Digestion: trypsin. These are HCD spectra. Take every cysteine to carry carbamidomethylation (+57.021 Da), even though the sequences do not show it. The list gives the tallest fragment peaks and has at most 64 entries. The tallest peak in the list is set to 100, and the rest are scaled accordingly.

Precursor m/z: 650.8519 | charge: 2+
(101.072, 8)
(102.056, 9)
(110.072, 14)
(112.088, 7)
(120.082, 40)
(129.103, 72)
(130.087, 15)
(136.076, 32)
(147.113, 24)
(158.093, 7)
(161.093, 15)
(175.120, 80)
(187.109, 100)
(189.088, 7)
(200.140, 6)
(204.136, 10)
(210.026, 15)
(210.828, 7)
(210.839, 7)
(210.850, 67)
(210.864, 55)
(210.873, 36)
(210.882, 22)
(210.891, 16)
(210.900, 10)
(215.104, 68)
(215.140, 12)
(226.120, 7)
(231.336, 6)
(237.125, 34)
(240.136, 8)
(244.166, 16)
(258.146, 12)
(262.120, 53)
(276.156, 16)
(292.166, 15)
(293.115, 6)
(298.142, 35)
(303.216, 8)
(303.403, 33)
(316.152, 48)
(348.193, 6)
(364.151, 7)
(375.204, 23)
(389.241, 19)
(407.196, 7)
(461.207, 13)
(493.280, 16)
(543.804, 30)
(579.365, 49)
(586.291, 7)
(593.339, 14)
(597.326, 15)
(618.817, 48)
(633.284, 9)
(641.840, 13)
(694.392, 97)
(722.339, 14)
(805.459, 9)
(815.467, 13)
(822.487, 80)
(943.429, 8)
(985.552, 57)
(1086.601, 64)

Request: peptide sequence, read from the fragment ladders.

Precursor: m/z 650.8519; charge: 2+; neutral mass: 1299.689 Da.

Starting from water plus a proton (19.018), the y series reads from the C-terminus:
y1 175.120: +156.102 = R
y2 303.216: +128.096 = K
y4 579.365: +276.149 = possibly L/I + Y
y5 694.392: +115.027 = D
y6 822.487: +128.095 = K
y7 985.552: +163.065 = Y
y8 1086.601: +101.049 = T
How far from the last y ion to MH+? 214.10 = possibly D + V

From a start of one proton (1.007), the b ions read from the N-terminal end:
b2 215.104: +214.097 = possibly D + V
b3 316.152: +101.048 = T
b 722.339: +406.187 = an unresolved gap

That gives [214.097 Da]TYKD[276.149 Da]KR; these steps do not settle the rest.

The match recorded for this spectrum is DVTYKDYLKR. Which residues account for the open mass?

- DV: calculated 214.095, observed 214.097
- YL: calculated 276.147, observed 276.149
The peptide's calculated mass is 1299.682 Da.

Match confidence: almost certain
Matched peaks: 175.120 (y1), 303.216 (y2), 579.365 (y4), 694.392 (y5), 822.487 (y6), 985.552 (y7), 493.280 (y7++), 1086.601 (y8), 543.804 (y8++), 593.339 (y9++), 215.104 (b2), 316.152 (b3), 722.339 (b6), 158.093 (y1-NH3), 805.459 (y6-NH3), 298.142 (b3-H2O), 461.207 (b4-H2O), 187.109 (a2), 641.840 (precursor-H2O++), 292.166 (internal YK), 407.196 (internal YKD), 112.088 (imm R-NH3), 136.076 (imm Y)